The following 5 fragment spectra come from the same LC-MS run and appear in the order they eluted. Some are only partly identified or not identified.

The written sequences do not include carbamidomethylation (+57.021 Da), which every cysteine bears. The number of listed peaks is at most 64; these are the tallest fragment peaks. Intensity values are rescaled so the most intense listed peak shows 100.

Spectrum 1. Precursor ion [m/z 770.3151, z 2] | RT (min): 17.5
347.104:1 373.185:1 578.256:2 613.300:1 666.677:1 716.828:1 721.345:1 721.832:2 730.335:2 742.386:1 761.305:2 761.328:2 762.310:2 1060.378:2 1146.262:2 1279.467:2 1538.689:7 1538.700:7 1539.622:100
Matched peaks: 373.185 -> b3 | 578.256 -> y5-17 | 761.305 -> precursor-18^2 | 1060.378 -> b8 | 1279.467 -> y10-17 | 1539.622 -> precursor
Putative IDs:
- RSENSY(ph)QDAFSR (tentative)
- RSENS(ph)YQDAFSR (speculative)
The peaks do not settle the modification site.

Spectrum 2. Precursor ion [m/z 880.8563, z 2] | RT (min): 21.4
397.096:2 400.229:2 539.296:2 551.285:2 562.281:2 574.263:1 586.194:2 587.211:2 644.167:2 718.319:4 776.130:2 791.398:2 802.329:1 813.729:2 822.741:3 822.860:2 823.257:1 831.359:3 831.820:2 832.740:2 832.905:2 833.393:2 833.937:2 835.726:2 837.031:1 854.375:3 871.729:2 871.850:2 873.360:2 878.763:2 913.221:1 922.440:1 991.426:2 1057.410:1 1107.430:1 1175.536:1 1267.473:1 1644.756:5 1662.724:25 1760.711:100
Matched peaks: 400.229 -> y3 | 586.194 -> b5 | 718.319 -> y12^2 | 854.375 -> y7 | 871.850 -> precursor-18^2 | 991.426 -> y8 | 1107.430 -> b10 | 1175.536 -> y10
Putative IDs:
- SAS(ph)PYPSHSLSS(ph)PQR (speculative)
- S(ph)ASPYPSHSLSS(ph)PQR (speculative)
- SAS(ph)PYPSHSLS(ph)SPQR (speculative)
- S(ph)ASPYPSHSLS(ph)SPQR (speculative)
The peaks do not settle the modification site.

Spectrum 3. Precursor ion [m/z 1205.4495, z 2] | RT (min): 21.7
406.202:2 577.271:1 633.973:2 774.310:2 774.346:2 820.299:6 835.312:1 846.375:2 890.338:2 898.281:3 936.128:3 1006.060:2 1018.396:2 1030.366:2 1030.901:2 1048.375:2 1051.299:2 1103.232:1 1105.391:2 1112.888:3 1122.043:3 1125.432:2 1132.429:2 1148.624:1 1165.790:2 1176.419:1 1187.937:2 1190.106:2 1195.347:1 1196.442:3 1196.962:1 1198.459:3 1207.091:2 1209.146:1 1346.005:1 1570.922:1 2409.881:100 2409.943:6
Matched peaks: 406.202 -> y4 | 577.271 -> y6 | 774.310 -> b7 | 820.299 -> y7 | 1018.396 -> b9 | 1105.391 -> y19^2 | 1132.429 -> b10 | 1196.442 -> precursor-18^2 | 2409.881 -> precursor
Putative IDs:
- SIDDEDVDENEDDVY(ph)GNSSGR (good)

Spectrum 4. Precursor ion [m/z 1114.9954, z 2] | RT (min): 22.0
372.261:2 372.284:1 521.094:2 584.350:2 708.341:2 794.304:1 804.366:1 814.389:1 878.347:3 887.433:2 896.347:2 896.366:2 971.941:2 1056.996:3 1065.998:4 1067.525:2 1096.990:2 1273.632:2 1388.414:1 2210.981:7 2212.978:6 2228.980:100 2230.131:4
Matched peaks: 372.261 -> y3 | 584.350 -> y5 | 794.304 -> b8 | 887.433 -> y17^2 | 1065.998 -> precursor-98^2 | 2228.980 -> precursor
Putative IDs:
- NSSS(ph)PVAATPASVNTT(ph)PDKPK (speculative)
- NSSS(ph)PVAATPAS(ph)VNTTPDKPK (speculative)
- NSSS(ph)PVAAT(ph)PASVNTTPDKPK (speculative)
- NS(ph)SSPVAATPASVNTT(ph)PDKPK (speculative)
The peaks do not settle the modification site.

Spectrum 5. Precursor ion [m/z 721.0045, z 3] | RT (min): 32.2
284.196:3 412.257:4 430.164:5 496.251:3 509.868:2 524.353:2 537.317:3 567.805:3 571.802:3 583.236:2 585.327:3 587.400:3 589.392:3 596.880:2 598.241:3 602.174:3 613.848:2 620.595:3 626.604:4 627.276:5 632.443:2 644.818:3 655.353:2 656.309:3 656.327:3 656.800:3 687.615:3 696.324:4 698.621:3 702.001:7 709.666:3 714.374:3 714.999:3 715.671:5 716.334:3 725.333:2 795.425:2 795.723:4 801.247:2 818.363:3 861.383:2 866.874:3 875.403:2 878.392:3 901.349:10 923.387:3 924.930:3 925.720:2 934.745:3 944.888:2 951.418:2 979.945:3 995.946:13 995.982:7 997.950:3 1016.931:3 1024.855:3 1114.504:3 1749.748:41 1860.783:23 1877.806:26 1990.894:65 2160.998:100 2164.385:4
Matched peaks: 284.196 -> b3 | 412.257 -> b4 | 626.604 -> y16^3 | 656.309 -> y11^2 | 696.324 -> b7-17 | 702.001 -> y18^3 | 714.999 -> precursor-18^3 | 866.874 -> y15-17^2 | 901.349 -> y7 | 995.946 -> y17^2 | 1749.748 -> y15 | 1860.783 -> y16-17 | 1877.806 -> y16 | 1990.894 -> y17 | 2160.998 -> precursor
Putative IDs:
- GLLQDDAHPTLVTY(ph)ADHSK (fair)
- GLLQDDAHPTLVTYADHS(ph)K (speculative)
The peaks do not settle the modification site.

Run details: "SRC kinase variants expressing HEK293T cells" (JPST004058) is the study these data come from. The sample derives from Homo sapiens. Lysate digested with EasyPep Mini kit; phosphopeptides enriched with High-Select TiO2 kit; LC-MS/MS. Digest: trypsin.